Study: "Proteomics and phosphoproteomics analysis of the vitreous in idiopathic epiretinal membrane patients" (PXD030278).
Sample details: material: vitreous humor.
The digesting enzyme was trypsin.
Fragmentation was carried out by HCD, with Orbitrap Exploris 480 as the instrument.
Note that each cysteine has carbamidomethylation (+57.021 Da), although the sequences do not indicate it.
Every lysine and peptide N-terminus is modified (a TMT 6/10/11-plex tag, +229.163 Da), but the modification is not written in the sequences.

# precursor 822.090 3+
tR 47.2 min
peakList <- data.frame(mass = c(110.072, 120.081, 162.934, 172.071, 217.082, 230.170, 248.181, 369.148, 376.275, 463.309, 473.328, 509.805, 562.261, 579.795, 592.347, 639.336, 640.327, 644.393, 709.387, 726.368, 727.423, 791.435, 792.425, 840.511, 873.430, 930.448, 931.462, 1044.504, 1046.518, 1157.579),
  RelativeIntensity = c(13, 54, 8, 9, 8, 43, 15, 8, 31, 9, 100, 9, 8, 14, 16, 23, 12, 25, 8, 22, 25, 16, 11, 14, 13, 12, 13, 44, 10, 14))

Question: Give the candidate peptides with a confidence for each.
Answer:
1. FFDSFGNLSSASAIM(+15.99)GNPK (0.99)

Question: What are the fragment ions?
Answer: 120.08 -> imm F, 172.07 -> internal GN, 230.17 -> intact tag, 376.28 -> y1, 473.33 -> y2, 639.34 -> b3, 644.39 -> y4, 726.37 -> b4, 791.44 -> y5, 840.51 -> y6-CH4SO, 873.43 -> b5, 930.45 -> b6, 1044.50 -> b7, 1157.58 -> b8

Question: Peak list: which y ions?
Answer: y1, y2, y4 and y5.